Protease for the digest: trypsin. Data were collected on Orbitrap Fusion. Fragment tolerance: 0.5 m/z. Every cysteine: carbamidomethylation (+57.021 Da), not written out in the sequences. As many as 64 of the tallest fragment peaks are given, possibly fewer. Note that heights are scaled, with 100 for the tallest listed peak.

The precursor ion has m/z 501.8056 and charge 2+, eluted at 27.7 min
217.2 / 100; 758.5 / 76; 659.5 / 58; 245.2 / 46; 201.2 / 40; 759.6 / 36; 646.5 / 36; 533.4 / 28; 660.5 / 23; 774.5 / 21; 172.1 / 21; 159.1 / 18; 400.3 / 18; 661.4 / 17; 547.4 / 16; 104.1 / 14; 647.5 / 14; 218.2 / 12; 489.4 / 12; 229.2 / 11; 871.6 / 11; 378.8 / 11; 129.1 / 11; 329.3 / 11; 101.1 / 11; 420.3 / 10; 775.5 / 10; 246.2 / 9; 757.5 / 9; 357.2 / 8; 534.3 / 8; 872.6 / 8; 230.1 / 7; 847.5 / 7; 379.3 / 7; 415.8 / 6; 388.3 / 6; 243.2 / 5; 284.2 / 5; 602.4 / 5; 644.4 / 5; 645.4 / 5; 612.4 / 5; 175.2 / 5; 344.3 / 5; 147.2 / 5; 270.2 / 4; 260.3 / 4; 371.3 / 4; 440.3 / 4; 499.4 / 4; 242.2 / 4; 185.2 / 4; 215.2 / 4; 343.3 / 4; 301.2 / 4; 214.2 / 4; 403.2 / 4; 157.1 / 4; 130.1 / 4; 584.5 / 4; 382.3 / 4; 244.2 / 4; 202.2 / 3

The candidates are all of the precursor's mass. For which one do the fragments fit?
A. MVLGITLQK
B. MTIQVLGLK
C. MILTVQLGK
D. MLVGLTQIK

(D)
Counting the matched b and y ions gives 8 for A, 5 for B, 6 for C and 11 for D.

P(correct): 0.99
What each peak is: a2 = 217.2 | y7 = 758.5 | y6 = 659.5 | b2 = 245.2 | y7 isotope = 759.6 | y6 isotope = 660.5 | y4 = 489.4 | y8 = 871.6 | y1-H2O = 129.1 | y8 isotope = 872.6 | y3 = 388.3 | y2-NH3 = 243.2 | y5 = 602.4 | b3 = 344.3 | y1 = 147.2 | y2 = 260.3 | y3-NH3 = 371.3 | y2-H2O = 242.2 | y5-H2O = 584.5